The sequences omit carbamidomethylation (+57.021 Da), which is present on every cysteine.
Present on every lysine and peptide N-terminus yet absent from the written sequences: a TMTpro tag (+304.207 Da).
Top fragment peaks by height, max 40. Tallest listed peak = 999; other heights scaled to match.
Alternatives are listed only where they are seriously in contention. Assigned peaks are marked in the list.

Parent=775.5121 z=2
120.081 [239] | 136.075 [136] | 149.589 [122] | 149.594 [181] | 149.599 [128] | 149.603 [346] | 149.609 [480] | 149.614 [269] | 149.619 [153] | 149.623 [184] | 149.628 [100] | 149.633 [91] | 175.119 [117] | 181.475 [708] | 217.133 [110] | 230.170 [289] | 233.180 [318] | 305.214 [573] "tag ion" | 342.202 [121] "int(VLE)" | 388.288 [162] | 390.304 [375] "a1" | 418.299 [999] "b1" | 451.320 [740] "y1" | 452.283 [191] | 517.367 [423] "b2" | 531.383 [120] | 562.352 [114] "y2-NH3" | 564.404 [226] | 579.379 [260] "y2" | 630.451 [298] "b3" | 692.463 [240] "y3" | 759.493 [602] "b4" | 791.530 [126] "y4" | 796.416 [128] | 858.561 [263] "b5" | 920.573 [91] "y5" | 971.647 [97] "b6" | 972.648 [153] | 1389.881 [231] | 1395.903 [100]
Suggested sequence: LVLEVLQK (very high)
Modifications: only the fixed ones
Intensity explained: 50%
Bonds covered: 7 of 7
Observed mass: 1549.010 Da

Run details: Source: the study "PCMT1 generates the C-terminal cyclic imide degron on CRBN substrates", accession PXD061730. The study covers Homo sapiens and Mus musculus. The study tests whether the enzyme PCMT1 forms the C-terminal cyclic imide degron recognised by cereblon (CRBN), and how PCMT1 and CRBN regulate substrates such as GLUL and PPA1. The deposited runs are high-pH fractions of one TMT-multiplexed proteome of hippocampus from wild-type and Crbn knockout mice, with 4 mice per genotype. Sample details: run type: fraction series; material: hippocampus; tmt channels: wild type and Crbn knockout mice (4 each); fraction: 7. Digestion was done with trypsin. MS2 spectra: HCD, acquired on Orbitrap Eclipse.